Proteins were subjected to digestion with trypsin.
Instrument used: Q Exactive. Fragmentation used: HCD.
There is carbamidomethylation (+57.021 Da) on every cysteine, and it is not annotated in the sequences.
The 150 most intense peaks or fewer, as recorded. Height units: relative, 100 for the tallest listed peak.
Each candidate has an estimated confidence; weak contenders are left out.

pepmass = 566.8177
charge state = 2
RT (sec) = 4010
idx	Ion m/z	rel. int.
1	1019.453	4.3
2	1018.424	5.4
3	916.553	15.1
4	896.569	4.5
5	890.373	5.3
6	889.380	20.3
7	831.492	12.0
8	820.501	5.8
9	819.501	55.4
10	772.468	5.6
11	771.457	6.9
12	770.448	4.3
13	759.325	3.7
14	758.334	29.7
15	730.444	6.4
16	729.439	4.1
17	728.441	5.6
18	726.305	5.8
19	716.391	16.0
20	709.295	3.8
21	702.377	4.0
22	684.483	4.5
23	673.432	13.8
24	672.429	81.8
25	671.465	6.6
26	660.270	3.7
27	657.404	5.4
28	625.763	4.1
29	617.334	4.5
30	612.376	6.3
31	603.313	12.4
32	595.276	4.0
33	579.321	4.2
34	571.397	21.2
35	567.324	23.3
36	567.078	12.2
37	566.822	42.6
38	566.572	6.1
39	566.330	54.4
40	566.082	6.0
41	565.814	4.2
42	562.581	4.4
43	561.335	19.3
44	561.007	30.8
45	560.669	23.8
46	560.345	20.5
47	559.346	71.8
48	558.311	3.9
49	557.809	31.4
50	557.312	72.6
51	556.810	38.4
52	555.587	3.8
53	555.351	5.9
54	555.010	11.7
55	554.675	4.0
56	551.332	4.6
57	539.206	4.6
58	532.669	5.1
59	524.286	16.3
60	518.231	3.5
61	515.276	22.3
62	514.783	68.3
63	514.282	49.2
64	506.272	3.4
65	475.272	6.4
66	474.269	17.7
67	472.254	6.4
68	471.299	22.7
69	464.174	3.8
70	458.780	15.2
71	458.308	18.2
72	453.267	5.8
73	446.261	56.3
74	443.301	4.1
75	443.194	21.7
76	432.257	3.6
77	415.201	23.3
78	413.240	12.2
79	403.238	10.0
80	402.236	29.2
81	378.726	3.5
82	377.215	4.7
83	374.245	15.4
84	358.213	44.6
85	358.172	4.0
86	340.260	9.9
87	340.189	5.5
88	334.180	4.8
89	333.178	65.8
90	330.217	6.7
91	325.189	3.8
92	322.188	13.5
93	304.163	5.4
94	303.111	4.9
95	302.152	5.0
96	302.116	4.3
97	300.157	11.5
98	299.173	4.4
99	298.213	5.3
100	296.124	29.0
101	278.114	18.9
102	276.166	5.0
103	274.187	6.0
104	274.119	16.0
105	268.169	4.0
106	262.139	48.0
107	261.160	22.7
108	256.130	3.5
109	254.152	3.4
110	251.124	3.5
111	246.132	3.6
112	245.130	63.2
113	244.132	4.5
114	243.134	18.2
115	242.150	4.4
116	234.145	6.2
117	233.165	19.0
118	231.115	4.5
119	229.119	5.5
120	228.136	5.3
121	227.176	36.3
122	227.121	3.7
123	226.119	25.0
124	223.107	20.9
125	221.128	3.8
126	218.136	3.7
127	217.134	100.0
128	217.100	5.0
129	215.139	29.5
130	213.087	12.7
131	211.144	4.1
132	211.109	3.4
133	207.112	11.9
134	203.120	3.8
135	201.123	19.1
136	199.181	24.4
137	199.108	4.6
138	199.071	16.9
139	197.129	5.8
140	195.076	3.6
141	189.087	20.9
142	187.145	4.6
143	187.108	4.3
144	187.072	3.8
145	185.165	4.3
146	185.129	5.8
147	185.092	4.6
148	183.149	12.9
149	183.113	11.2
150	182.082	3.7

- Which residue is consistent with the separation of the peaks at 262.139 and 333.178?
  Here the gap is 71.039, a match for alanine (A) with its residue mass of 71.037.

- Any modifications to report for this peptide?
  None.

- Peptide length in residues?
  10 residues long.

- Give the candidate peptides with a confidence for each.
  ESPFILLADK
Probability: 0.99

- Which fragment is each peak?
  262.139 y_2, 333.178 y_3, 446.261 y_4, 559.346 y_5, 672.429 y_6, 819.501 y_7, 916.553 y_8, 458.780 y_8^2, 244.132 y_2-H2O, 199.071 b_2-H2O, 296.124 b_3-H2O, 443.194 b_4-H2O, 189.087 a_2, 298.213 internal LLA, 300.157 internal LAD, 340.260 internal ILL, 358.213 internal PFI, 374.245 internal FIL, 413.240 internal LLAD, 471.299 internal PFIL, 334.180 y_3 isotope, 560.345 y_5 isotope, 673.432 y_6 isotope, 820.501 y_7 isotope